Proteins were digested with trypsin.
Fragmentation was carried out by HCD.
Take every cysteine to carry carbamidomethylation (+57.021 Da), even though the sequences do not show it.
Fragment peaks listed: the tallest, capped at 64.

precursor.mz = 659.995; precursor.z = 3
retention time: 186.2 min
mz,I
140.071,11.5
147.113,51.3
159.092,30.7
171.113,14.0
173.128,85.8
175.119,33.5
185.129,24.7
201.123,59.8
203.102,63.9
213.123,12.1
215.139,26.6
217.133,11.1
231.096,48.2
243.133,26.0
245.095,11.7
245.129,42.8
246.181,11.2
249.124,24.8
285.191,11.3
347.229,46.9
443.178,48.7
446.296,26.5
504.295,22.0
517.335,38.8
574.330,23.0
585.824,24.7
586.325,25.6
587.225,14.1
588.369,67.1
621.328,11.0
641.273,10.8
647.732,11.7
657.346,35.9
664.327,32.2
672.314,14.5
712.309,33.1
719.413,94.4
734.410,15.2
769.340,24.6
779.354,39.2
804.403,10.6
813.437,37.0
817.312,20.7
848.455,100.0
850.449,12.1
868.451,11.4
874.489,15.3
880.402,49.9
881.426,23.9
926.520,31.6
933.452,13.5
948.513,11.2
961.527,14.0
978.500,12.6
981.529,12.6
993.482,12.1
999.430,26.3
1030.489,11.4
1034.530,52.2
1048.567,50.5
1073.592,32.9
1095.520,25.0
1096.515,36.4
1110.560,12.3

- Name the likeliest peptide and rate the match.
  {"TEPTEDSGISLEMAAVTVK": "99%"}

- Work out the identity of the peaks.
  y1 at 147.11, y2 at 246.18, y3 at 347.23, y4 at 446.30, y5 at 517.34, y6 at 588.37, y7 at 719.41, y8 at 848.46, y9 at 961.53, y10 at 1048.57, b2 at 231.10, b8 at 817.31, y4-NH3^2+ at 215.14, b10-H2O at 999.43, a2 at 203.10, internal PTED at 443.18